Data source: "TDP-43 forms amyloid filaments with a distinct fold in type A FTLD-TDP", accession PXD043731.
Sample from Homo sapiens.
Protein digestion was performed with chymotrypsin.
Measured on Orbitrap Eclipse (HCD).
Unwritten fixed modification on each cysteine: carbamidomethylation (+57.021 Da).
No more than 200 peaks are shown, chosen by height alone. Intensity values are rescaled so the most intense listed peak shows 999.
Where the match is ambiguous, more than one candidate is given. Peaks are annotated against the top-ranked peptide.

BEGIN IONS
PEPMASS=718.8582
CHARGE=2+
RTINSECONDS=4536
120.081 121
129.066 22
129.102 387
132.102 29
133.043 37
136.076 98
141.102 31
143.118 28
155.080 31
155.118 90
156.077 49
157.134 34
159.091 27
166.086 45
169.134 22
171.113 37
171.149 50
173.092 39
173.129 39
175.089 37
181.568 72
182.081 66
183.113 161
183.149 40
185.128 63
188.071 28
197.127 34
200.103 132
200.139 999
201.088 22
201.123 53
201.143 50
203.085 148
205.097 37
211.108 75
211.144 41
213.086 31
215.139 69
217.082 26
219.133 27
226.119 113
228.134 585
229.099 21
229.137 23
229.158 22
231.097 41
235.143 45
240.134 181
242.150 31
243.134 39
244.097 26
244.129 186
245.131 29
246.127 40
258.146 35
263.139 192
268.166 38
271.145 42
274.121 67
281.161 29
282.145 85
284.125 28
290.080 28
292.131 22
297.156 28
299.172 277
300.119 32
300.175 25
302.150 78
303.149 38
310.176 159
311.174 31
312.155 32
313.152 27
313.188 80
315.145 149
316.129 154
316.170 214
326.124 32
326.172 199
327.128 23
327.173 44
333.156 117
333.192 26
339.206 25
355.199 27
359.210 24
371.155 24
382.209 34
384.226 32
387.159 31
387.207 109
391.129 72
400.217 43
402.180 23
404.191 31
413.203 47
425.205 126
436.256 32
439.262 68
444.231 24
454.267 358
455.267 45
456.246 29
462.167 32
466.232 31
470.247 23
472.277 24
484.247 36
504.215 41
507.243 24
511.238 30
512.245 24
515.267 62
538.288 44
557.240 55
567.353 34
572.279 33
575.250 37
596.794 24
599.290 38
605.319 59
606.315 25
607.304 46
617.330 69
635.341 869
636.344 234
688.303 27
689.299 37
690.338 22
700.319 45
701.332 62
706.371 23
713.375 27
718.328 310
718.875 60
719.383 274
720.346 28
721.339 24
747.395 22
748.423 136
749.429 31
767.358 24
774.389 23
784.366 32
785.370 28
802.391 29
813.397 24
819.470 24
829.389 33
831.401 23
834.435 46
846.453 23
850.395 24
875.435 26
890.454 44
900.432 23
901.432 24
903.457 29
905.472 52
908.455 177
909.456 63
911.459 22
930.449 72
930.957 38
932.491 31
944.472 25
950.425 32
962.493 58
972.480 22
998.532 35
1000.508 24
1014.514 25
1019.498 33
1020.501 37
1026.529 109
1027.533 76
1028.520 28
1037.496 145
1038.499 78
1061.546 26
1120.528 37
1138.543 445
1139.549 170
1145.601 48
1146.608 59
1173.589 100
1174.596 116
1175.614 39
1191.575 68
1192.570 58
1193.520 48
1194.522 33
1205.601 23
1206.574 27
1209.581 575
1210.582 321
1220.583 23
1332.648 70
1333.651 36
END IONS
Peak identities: {"133.04": "immonium C(cam)", "136.08": "immonium Y", "155.08": "int. AT-H2O", "157.13": "int. LA-CO", "173.09": "int. AT", "182.08": "y(1)", "183.15": "int. LP-CO", "185.13": "int. LA", "200.14": "a(2)", "201.14": "a(2) 13C", "211.11": "b(2)-NH3", "211.14": "int. LP", "213.09": "int. TE-H2O", "228.13": "b(2)", "229.14": "b(2) 13C", "231.10": "int. TE", "244.13": "int. DK", "245.13": "int. DK 13C", "246.13": "int. CL-CO", "274.12": "int. CL", "281.16": "b(3)-H2O", "282.15": "b(3)-NH3", "290.08": "int. EC", "299.17": "b(3)", "300.18": "b(3) 13C", "310.18": "y(2)", "326.17": "int. PLD", "327.17": "int. PLD 13C", "382.21": "b(4)-H2O", "391.13": "int. TEC", "400.22": "b(4)", "425.21": "y(3)", "454.27": "int. PLDK", "455.27": "int. PLDK 13C", "462.17": "int. ATEC", "504.22": "int. TECL", "538.29": "y(4)", "617.33": "y(5)-H2O", "635.34": "y(5)", "636.34": "y(5) 13C", "689.30": "b(6)", "748.42": "y(6)", "749.43": "y(6) 13C", "784.37": "b(7)-H2O", "785.37": "b(7)-H2O 13C", "908.46": "y(7)", "909.46": "y(7) 13C", "1037.50": "y(8)", "1038.50": "y(8) 13C", "1120.53": "y(9)-H2O", "1138.54": "y(9)", "1139.55": "y(9) 13C", "1191.58": "y(10)-H2O", "1192.57": "y(10)-H2O 13C", "1209.58": "y(10)", "1210.58": "y(10) 13C"}
Suggested sequence: NLATECLPLDKY
Estimated confidence: confident
Mods: only the fixed ones
Formula: C63H101N15O21S
Mass error: +0.1 ppm
Explained intensity: 51%
Bond coverage: 10 of 11
Protein: tRNA methyltransferase 10 homolog C (TRMT10C, Q7L0Y3)
Protein positions: 330-341